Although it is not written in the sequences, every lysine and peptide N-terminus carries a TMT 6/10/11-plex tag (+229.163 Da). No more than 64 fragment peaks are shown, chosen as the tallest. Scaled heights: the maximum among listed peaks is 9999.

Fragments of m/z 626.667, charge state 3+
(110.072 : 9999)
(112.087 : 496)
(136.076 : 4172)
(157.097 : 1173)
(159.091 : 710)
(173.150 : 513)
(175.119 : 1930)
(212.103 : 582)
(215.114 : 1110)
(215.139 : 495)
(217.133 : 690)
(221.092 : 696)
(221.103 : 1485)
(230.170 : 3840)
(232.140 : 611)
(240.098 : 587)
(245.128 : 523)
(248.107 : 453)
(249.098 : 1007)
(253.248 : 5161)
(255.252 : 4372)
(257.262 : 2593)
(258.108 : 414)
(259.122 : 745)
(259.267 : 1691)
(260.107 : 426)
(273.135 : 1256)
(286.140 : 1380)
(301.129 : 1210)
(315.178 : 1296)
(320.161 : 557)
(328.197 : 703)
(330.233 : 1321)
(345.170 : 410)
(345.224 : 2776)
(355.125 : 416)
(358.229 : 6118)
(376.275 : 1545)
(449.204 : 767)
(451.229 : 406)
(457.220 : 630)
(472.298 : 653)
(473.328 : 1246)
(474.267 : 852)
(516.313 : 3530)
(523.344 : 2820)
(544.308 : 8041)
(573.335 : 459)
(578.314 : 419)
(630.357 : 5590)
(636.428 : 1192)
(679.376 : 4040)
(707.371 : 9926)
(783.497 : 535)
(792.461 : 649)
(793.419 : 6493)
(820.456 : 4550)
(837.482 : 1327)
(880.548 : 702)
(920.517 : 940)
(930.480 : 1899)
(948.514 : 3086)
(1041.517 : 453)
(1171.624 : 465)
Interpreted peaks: y1 +R (175.12) | y2 +G (232.14) | y3 +I (345.22) | y4 +E (474.27) | y5 +V (573.34) | y6 +G (630.36) | y7 +Y (793.42) | y8 +H (930.48) | y10 +LQ (1171.62) | b1 +Q (358.23) | b2 +W (544.31) | b3 +Y (707.37) | b4 +L (820.46) | b5 +Q (948.51) | y2-17 (215.11) | y3-17 (328.20) | y9-17 (1041.52) | a1 (330.23) | a2 (516.31) | a3 (679.38) | a4 (792.46) | a5 (920.52) | GV internal (157.10) | YG internal (221.09) | HY-28 internal (273.14) | GVE internal (286.14) | HY internal (301.13) | YGV internal (320.16) | YGVE internal (449.20) | HYGV internal (457.22) | immonium H (110.07) | immonium R-17 (112.09) | immonium Y (136.08) | immonium W (159.09) | tag ion (230.17)
Potential peptides:
#1 QWYLQHYGVEIGR: 0.99
Modifications: only the fixed ones
Elemental formula: C85[13C]4H129N22[15N]O22
Backbone bonds with an ion: 12 of 12
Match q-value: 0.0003
Taxon: Pisum sativum
Residues whose order the peaks leave open: none

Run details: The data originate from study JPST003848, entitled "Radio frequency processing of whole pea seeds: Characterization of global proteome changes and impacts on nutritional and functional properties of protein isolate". Sample origin: Lathyrus oleraceus subsp. oleraceus. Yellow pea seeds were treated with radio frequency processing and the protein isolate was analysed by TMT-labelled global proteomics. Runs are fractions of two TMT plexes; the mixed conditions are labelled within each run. Recorded for this sample: material: seed protein isolate. enzyme=trypsin. The peptides were measured on Q Exactive.